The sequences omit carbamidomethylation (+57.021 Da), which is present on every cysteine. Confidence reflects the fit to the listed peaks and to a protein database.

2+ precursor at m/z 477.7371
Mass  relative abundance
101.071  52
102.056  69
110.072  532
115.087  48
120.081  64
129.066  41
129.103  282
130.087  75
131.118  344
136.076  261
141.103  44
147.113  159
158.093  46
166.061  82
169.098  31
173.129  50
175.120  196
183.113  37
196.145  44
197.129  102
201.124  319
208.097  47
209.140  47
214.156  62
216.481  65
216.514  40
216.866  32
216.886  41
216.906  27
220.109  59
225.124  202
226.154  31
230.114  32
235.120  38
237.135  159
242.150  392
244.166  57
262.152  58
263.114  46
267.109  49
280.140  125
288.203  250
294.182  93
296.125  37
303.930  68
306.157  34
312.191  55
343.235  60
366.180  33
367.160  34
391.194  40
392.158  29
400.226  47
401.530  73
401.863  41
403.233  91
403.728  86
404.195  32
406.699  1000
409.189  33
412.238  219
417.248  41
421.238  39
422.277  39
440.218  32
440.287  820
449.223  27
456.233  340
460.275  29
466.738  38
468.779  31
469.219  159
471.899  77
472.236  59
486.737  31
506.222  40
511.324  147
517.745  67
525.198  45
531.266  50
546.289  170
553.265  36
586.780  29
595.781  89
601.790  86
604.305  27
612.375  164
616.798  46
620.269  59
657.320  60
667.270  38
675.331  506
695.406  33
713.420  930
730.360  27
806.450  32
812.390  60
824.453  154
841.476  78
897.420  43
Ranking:
#1 (carb)-VHEEEIR (85%)
Molecular formula: C39H63N13O15; Source protein: Desmin (Des, P31001); Position in protein: 241-247; Neutral mass: 953.460 Da
Identified fragments:
| m/z | ion |
|---|---|
| 406.699 | y6^2+ |
| 110.072 | immonium H |
| 675.331 | y5 |
| 288.203 | y2 |
| 175.120 | y1 |
| 546.289 | y4 |
| 469.219 | p-NH3^2+ |
| 280.140 | b2 |
| 102.056 | immonium E |
| 657.320 | y5-H2O |
| 812.390 | y6 |
| 115.087 | a1 |
| 158.093 | y1-NH3 |
| 525.198 | int(HEEE) |
| 417.248 | y3 |
| 667.270 | b5 |

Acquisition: This sample is of Mus musculus origin. Sample details: genotype: wild type; health: healthy. The proteins were cleaved with trypsin. Acquisition details: instrument Q Exactive HF-X, fragmentation HCD.